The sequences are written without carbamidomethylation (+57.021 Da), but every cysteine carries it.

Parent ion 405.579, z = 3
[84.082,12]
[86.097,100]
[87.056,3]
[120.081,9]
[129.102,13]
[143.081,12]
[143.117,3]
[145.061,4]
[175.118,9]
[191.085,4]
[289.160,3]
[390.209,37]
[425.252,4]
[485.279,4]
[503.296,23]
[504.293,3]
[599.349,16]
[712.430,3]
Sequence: GSGKLVGILTNR (near certain)
PTMs: none | Chemical formula: C52H95N17O16 | Matched intensity: 83% | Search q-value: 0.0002 | Protein match: Inosine-5'-monophosphate dehydrogenase (guaB, A0A0H3C768) | Precursor neutral mass: 1213.715 Da
Peak identities: {"84.082": "immonium K-NH3", "86.097": "immonium L/I", "87.056": "immonium N", "145.061": "b2", "175.118": "y1", "289.160": "y2", "390.209": "y3", "425.252": "b5-H2O", "485.279": "y4-H2O", "503.296": "y4", "599.349": "b7", "712.430": "b8"}

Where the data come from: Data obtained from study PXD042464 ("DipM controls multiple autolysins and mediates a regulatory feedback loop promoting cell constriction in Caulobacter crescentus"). The sample comes from Caulobacter vibrioides. Recorded for this sample: strain: NA1000 derivative; material: cells; extract: anti-FLAG co-immunoprecipitation after formaldehyde crosslinking. Enzyme used for proteolysis: trypsin. Setup: Q Exactive Plus, HCD.